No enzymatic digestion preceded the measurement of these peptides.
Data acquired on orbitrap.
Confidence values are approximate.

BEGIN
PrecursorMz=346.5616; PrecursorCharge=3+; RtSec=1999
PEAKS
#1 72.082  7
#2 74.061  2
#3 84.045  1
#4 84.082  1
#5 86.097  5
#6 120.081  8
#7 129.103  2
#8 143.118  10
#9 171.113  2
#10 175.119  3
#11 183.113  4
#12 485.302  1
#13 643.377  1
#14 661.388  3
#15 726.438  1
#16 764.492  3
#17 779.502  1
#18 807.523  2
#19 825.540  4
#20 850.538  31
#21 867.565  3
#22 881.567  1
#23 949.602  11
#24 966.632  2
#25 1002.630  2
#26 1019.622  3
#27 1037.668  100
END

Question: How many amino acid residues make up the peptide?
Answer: Residues: 9.

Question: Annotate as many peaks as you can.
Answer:
72.082 imm V
86.097 imm L/I
143.118 a2
171.113 b2
175.119 y1
764.492 b7
779.502 y6-NH3
850.538 y7-NH3
867.565 y7
949.602 y8-NH3
966.632 y8
1037.668 prec

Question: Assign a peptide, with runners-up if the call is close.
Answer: {"AVARIPRVR": 0.99}